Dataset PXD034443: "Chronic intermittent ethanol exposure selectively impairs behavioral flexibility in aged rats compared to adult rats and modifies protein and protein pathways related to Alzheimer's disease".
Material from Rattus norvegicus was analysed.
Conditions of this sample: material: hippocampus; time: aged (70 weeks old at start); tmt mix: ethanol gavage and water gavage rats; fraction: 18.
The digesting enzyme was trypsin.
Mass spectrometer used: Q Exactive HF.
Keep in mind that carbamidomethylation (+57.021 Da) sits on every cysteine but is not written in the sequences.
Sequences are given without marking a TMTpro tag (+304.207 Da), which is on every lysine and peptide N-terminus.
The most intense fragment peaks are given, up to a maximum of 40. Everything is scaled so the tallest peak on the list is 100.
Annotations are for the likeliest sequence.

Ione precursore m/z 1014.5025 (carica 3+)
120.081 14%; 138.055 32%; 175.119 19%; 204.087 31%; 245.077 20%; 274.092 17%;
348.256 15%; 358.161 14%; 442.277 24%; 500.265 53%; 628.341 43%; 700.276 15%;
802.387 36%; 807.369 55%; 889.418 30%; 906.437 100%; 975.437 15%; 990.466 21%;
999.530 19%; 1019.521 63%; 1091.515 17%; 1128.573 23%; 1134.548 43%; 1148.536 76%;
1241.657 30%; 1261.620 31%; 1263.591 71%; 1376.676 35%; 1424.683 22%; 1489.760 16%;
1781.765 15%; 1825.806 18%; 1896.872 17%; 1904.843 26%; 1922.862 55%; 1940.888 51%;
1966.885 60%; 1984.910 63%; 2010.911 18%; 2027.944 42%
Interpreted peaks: y1 at 175.119 | internal ED at 245.077 | internal LDE at 358.161 | y6 at 802.387 | b4 at 807.369 | y7 at 889.418 | b5 at 906.437 | y8 at 990.466 | b6 at 1019.521 | y9 at 1091.515 | b7 at 1134.548 | y10 at 1148.536 | y11 at 1261.620 | b8 at 1263.591 | b9 at 1376.676 | y12 at 1424.683 | b10 at 1489.760
ID: EEEDVLDELLQYLGTTSPECLQR
Estimated confidence: 0.99
Modified residues: only the fixed ones
Molecular formula: C124[13C]7H210N30[15N]2O48S
Theoretical neutral mass: 3040.4872 Da
Explained intensity: 49%
Bonds covered: 15 of 22
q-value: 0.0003
Protein: Ral GTPase-activating protein subunit alpha-1 (Ralgapa1, O55007)
Protein positions: 1675-1697
Taxon: Rattus norvegicus
Measured neutral mass: 3040.486 Da